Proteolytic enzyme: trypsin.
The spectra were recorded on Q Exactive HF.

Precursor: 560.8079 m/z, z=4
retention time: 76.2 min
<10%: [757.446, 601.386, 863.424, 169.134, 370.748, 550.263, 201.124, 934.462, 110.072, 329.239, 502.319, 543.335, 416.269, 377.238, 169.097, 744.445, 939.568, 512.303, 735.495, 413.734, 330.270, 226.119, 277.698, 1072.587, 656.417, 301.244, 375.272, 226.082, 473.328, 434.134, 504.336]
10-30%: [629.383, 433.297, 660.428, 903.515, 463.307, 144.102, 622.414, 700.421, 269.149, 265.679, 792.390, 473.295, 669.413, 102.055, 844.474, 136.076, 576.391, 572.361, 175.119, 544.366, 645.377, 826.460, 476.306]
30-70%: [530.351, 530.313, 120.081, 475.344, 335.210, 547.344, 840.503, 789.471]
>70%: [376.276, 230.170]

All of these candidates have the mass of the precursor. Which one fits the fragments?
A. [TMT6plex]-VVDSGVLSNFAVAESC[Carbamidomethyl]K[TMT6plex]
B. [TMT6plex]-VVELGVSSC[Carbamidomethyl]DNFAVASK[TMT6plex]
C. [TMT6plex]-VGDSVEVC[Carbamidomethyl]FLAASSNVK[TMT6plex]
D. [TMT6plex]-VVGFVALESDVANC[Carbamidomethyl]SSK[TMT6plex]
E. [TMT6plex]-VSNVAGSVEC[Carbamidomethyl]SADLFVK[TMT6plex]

Result: E, [TMT6plex]-VSNVAGSVEC[Carbamidomethyl]SADLFVK[TMT6plex].

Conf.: very high, 99%
Assignments: 376.276 y1; 475.344 y2; 622.414 y3; 735.495 y4; 329.239 b1; 416.269 b2; 530.313 b3; 629.383 b4; 700.421 b5; 757.446 b6; 844.474 b7; 1072.587 b9; 512.303 b3-H2O; 826.460 b7-H2O; 301.244 a1; 502.319 a3; 601.386 a4; 434.134 int. C[Carbamidomethyl]SAD; 102.055 Imm-E; 120.081 Imm-F; 230.170 tag ion